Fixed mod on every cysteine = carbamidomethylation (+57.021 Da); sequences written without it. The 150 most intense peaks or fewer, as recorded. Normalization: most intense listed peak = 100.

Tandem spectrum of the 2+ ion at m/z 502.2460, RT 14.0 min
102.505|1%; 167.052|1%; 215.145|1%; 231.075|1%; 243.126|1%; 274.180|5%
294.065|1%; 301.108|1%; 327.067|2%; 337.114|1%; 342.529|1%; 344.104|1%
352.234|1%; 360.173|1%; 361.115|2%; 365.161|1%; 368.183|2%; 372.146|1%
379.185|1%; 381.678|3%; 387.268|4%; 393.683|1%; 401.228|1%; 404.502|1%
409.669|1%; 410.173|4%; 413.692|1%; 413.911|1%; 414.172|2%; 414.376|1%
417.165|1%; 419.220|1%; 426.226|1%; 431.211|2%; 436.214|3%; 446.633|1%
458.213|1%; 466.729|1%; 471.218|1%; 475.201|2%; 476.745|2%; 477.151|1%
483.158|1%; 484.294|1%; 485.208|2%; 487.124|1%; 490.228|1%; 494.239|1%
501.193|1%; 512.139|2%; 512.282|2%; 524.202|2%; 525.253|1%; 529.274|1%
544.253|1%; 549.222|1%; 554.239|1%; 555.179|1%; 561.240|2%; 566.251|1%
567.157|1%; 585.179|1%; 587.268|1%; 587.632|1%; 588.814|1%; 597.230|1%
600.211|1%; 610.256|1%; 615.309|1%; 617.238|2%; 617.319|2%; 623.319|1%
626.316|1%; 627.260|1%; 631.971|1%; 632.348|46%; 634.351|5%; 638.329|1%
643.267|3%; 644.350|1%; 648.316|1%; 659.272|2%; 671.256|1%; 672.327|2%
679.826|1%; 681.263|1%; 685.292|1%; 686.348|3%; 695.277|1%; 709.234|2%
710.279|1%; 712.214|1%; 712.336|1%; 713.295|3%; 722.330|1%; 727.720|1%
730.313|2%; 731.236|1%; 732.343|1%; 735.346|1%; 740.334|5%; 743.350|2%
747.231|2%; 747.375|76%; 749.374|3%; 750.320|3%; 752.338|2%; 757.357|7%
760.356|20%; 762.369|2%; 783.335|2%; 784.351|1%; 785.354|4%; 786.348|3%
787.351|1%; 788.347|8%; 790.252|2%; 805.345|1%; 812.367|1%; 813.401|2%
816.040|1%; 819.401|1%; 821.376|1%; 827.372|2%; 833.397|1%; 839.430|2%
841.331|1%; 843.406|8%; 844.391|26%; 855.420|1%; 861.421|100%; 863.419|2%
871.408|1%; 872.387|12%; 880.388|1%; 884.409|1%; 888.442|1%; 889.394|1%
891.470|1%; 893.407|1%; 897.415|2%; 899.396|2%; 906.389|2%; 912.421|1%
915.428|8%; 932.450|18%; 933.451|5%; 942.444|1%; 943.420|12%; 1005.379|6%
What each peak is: y(2) at 274.18, internal-NDM at 361.12, b(4) at 372.15, y(3) at 387.27, y(7)++ at 431.21, y(8)-NH3++ at 458.21, y(8)++ at 466.73, b(6)-NH3 at 600.21, b(6) at 617.24, y(5) at 632.35, b(7)-NH3 at 713.30, b(7) at 730.31, y(6) at 747.38, b(8)-NH3 at 812.37, y(7)-H2O at 843.41, y(7)-NH3 at 844.39, y(7) at 861.42, y(8)-NH3 at 915.43, y(8) at 932.45, y(8) 13C at 933.45
Best match: AANDMNIVR (near certain, 99%)
Modifications: none | Precursor mass error: -14.2 ppm | Bond coverage: 6 of 8 | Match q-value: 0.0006 | Protein match: Septin-type G domain-containing protein (PDIGIT_LOCUS218, A0A9W4TZ78) | Protein positions: 30-38 | Taxon: Periconia digitata | Precursor neutral mass: 1002.477 Da | Termini: one end was not made by the enzyme | Order taken from the database: M5-N6, V8-R9

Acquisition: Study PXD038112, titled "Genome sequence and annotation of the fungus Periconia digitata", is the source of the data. This one is from Periconia digitata. Sample conditions: strain: Y3 (CNCM I-4278); material: mycelium. Enzymatic digestion was performed using trypsin. Measurements were performed with timsTOF Pro as the instrument.